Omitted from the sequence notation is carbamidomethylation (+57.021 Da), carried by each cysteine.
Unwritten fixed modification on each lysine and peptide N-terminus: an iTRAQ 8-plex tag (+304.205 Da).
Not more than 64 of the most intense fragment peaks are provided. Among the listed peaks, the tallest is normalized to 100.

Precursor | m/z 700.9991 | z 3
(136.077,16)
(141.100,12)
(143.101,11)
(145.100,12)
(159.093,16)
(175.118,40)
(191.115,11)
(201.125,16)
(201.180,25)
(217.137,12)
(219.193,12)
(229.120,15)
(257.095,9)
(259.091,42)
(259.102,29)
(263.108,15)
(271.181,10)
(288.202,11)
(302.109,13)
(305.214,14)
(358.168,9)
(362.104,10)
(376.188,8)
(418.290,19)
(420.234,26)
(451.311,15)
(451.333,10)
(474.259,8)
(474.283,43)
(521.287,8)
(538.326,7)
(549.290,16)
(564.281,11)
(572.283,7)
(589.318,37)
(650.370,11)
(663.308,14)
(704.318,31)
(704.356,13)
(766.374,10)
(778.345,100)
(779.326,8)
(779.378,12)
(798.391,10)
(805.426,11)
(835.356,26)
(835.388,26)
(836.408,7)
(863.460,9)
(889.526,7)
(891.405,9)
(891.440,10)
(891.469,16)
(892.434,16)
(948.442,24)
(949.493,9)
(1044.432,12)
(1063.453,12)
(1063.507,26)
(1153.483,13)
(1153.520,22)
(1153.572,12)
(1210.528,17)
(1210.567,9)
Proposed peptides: {"DENDLFDIMDDWLR": "very high, 99%"}
Matched intensity: 41% | Cleavages seen: 11 of 13 | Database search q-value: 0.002 | Stretches of unproven order: N3-D4, M9-D10
Peak annotations:
mz,ion
175.118,y(1)
288.202,y(2)
474.283,y(3)
589.318,y(4)
835.388,y(6)
1063.507,y(8)
1210.567,y(9)
420.234,b(1)
549.290,b(2)
778.345,b(4)
891.440,b(5)
1153.520,b(7)
271.181,y(2)-NH3
572.283,y(4)-NH3
521.287,a(2)
362.104,MDD internal
376.188,DLF internal
159.093,imm. W
305.214,tag ion

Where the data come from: Organism(s): Arachis hypogaea. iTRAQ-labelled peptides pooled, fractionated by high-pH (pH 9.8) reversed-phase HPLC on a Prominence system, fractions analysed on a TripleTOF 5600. The sample: run type: fraction series; material: shell; extract: high-pH reversed-phase peptide fraction; itraq channels: mixed treatment conditions. The proteins underwent trypsin digestion. Data acquired on TripleTOF 5600.